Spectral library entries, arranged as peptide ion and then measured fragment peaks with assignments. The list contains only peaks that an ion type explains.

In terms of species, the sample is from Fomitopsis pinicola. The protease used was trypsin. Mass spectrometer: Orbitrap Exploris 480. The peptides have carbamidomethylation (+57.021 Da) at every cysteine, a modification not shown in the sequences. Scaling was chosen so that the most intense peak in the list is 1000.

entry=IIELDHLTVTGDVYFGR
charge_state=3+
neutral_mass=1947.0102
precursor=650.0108
199.18 = 1000 a2, 1114.56 = 682 y10, 120.08 = 599 immonium F, 542.27 = 566 y4, 641.34 = 537 y5, 914.43 = 448 y8
1227.62 = 424 y11, 813.39 = 396 y7, 136.08 = 335 immonium Y, 379.21 = 328 y3, 175.12 = 320 y1, 227.18 = 272 b2
END
Chance of being right: 99%